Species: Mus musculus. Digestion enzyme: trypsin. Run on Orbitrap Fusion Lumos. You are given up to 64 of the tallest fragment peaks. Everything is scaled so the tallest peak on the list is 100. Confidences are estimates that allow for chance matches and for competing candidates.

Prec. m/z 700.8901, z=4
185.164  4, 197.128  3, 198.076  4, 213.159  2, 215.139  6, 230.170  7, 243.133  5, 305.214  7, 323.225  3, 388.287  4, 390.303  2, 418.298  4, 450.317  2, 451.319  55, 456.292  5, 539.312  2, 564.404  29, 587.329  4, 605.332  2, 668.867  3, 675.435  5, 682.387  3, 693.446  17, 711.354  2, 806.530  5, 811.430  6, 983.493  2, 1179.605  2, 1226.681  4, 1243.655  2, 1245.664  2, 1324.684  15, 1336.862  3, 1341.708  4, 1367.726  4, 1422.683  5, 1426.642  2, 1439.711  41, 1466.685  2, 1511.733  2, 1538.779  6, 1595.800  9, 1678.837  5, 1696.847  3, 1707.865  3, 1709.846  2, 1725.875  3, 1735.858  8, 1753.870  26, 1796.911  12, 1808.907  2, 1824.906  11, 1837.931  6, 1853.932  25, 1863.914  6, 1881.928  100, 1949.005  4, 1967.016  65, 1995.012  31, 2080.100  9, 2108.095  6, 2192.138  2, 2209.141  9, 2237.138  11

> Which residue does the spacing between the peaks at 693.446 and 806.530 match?
Gap of 113.084 observed, consistent with residue mass 113.084 for leucine or isoleucine (L/I).

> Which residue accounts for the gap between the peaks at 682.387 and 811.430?
Spacing 129.043 -> glutamate (E), residue mass 129.043.

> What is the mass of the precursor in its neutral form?
2799.531 Da, found by subtracting 1.00728 from the m/z and multiplying the difference by 4.

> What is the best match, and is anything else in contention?
IVSRPEELREDDVGTGAGLLEIK[+304.2071] (confidence 0.99)

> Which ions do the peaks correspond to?
451.319 (y1) | 564.404 (y2) | 693.446 (y3) | 806.530 (y4) | 213.159 (b2) | 456.292 (b4) | 682.387 (b6) | 811.430 (b7) | 605.332 (b10++) | 1324.684 (b11) | 1439.711 (b12) | 1538.779 (b13) | 1595.800 (b14) | 1696.847 (b15) | 1753.870 (b16) | 1824.906 (b17) | 1881.928 (b18) | 1995.012 (b19) | 2108.095 (b20) | 2237.138 (b21) | 675.435 (y3-H2O) | 1422.683 (b12-NH3) | 711.354 (b12-H2O++) | 1678.837 (b15-H2O) | 1735.858 (b16-H2O) | 1863.914 (b18-H2O) | 185.164 (a2) | 1725.875 (a16) | 1796.911 (a17) | 1853.932 (a18) | 1967.016 (a19) | 2080.100 (a20) | 2209.141 (a21) | 215.139 (internal EL-CO) | 243.133 (internal EL) | 305.214 (intact tag)

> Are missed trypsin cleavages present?
Missed cleavage count: 1; located after R9.